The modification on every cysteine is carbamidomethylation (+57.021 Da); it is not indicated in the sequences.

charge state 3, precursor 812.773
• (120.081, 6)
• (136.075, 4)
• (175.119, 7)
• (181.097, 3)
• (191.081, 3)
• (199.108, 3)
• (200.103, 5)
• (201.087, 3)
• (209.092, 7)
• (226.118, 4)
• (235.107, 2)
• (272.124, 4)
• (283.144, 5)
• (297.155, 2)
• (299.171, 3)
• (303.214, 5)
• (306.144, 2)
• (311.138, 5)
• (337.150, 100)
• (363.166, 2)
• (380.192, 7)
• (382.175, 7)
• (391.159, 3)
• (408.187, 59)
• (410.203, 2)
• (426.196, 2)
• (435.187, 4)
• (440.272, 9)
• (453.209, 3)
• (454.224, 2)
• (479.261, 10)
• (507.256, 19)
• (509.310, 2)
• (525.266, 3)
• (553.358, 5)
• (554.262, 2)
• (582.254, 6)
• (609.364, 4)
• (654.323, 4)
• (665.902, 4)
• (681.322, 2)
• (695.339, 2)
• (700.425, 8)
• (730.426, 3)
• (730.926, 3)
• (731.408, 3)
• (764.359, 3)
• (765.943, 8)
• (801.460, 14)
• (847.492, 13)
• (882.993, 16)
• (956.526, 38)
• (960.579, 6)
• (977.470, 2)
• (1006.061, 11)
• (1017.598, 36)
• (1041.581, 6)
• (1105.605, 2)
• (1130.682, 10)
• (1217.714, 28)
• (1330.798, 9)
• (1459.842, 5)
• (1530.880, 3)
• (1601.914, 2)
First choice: EPQAVFYAAEISIGLFFLHKR
Certainty: secure
Close rivals: none close
Modified residues: none; Calculated mass: 2435.3002 Da; Backbone bonds with an ion: 19 of 20; From protein: Protein kinase C alpha type (PRKCA, P17252); Protein positions: 437-457
Peak labels:
mz,ion
120.081,immonium F
136.075,immonium Y
175.119,y1
199.108,a2
200.103,int QA
201.087,int AE
209.092,b2-H2O
226.118,int PQ
235.107,int YA
272.124,int AAE
283.144,int FY-CO
297.155,int PQA
299.171,int QAV
303.214,y2
306.144,int YAA
311.138,int FY
337.150,b3-H2O
382.175,int FYA
408.187,b4-H2O
426.196,b4
435.187,int YAAE
440.272,y3
507.256,b5-H2O
525.266,b5
553.358,y4
609.364,y10++
654.323,b6-H2O
665.902,y11++
700.425,y5
730.426,y12++
730.926,y12++ 13C
765.943,y13++
801.460,y14++
847.492,y6
882.993,y15++
956.526,y16++
960.579,y7
977.470,b9
1006.061,y17++
1017.598,y8
1041.581,y18++
1105.605,y19++
1130.682,y9
1217.714,y10
1330.798,y11
1459.842,y12
1530.880,y13
1601.914,y14

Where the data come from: Sampled organism(s): Homo sapiens. The protein sample was treated with trypsin for digestion. The peptide ions were fragmented by HCD.